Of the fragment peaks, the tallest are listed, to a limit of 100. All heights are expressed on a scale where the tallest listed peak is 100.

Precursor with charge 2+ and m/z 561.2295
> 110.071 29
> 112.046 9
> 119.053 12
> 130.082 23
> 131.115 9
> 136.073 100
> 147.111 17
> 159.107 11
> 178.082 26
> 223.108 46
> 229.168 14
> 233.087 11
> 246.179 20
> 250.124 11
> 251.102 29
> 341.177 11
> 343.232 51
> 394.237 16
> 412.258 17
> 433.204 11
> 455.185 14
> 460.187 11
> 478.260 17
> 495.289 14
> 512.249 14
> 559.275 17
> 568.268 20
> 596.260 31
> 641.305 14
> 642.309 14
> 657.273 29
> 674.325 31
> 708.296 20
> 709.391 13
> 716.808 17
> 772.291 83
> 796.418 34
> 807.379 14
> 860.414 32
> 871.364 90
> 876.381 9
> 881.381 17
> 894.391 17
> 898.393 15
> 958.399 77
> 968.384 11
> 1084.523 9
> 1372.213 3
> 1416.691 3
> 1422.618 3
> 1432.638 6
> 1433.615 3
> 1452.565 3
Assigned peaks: 147.111 y1 | 223.108 a2 | 246.179 y2 | 251.102 b2 | 343.232 y3 | 412.258 y4-H3PO4 | 512.249 p-H3PO4(2+) | 657.273 y5 | 674.325 y6-H3PO4 | 708.296 y6-CH4SO | 772.291 y6 | 860.414 y8-H3PO4 | 871.364 y7 | 894.391 y8-CH4SO | 958.399 y8
Suggested sequence: YSVDM(ox)S(ph)PVK
ID confidence: high
Runners-up: none in contention
Modified residues: oxidation on M5 and phosphorylation on S6 | Elemental formula: C45H73N10O19PS | Calculated mass: 1120.4512 Da | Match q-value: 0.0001 | Order taken from the database: M5-S6

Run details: The material is from Arabidopsis thaliana. Proteolysis: trypsin. The instrument was TripleTOF 5600.